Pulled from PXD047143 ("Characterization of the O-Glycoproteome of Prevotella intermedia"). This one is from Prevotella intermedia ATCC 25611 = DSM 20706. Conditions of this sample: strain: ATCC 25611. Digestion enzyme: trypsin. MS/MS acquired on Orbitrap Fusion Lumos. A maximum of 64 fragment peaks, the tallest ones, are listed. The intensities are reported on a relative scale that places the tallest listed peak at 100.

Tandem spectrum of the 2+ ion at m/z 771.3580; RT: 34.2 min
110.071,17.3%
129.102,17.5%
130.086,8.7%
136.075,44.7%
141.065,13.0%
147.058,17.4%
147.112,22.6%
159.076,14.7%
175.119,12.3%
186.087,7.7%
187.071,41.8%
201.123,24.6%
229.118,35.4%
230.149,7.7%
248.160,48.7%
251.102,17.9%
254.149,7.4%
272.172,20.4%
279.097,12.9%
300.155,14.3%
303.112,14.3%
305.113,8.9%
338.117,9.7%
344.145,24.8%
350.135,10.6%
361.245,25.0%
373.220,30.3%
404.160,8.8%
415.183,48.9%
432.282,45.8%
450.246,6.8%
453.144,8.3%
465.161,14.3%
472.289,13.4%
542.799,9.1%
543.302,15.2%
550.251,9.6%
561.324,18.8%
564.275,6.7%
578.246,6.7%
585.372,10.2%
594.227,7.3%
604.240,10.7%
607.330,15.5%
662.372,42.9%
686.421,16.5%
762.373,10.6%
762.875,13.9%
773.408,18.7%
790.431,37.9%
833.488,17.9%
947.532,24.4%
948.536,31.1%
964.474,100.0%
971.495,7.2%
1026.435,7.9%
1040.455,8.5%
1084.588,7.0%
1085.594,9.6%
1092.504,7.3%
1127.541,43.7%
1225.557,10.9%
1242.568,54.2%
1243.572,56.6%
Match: ADIDYC(+71.04)QTEALTK
Confidence: high
Modified residues: propionamide on C6
Monoisotopic mass: 1540.7079 Da
Precursor error: -4.2 ppm
Explained intensity: 68%
Backbone bonds with an ion: 11 of 12
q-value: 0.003
Stretches of unproven order: A1-D2
Assigned peaks: y1-18 (129.102), y1-17 (130.086), imm(Y) (136.075), y1 (147.112), a2 (159.076), b2 (187.071), DI-28 internal (201.123), DI internal (229.118), y2-18 (230.149), y2 (248.160), DY-28 internal (251.102), DY internal (279.097), b3 (300.155), C(+71.04)Q internal (303.112), YC(+71.04) internal (338.117), DID internal (344.145), y3 (361.245), C(+71.04)QT internal (404.160), b4 (415.183), y4 (432.282), DYC(+71.04) internal (453.144), a5 (550.251), y5 (561.324), y9(2+) (564.275), b5 (578.246), y6 (662.372), y7-17 (773.408), y7 (790.431), y8 (964.474), y9 (1127.541), y10 (1242.568), y10 iso1 (1243.572)